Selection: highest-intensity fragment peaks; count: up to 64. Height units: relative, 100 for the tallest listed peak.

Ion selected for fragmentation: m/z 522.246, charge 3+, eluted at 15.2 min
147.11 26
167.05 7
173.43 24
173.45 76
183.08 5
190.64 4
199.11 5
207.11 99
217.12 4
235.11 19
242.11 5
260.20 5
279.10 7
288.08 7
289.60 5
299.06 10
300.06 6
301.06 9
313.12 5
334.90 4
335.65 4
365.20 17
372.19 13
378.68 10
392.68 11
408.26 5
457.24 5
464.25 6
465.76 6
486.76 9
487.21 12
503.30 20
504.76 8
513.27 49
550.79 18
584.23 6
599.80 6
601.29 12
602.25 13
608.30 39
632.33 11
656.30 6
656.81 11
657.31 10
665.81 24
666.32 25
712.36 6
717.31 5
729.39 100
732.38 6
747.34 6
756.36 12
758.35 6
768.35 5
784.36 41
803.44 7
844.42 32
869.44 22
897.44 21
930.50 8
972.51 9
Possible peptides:
1) AYDN[+0.9840]GAKDPEAREK (99%)
Modified residues: deamidation on N4
Theoretical neutral mass: 1563.7165 Da
Explained intensity: 58%
Backbone bonds with an ion: 10 of 13
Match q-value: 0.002
Protein: Aldehyde-alcohol dehydrogenase (adhE1, Q184F6)
Residues: 693-706
Observed mass: 1563.716 Da
Residues whose order the peaks leave open: G5-A6, A11-E13
Peak annotations: y1 (147.11), a2 (207.11), b2 (235.11), internal-YD (279.10), internal-DN[+0.9840]G (288.08), y6^2+ (365.20), internal-N[+0.9840]GAK (372.19), y8^2+ (486.76), y4 (503.30), y9-18^2+ (513.27), y10^2+ (550.79), y11-17^2+ (599.80), y11^2+ (608.30), y5 (632.33), y12-18^2+ (656.81), y12-17^2+ (657.31), y12^2+ (665.81), y12^2+ isotope (666.32), y6-17 (712.36), y6 (729.39), y13^2+ (747.34), y7 (844.42), y8 (972.51)

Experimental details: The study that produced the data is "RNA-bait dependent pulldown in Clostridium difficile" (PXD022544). Sample source (organism): Clostridioides difficile 630. Experimental condition: strain: 630; material: cell lysate; extract: RNA-bait pull-down eluate (streptavidin beads). The protease used was trypsin. Instrument and fragmentation method: Orbitrap Fusion, HCD.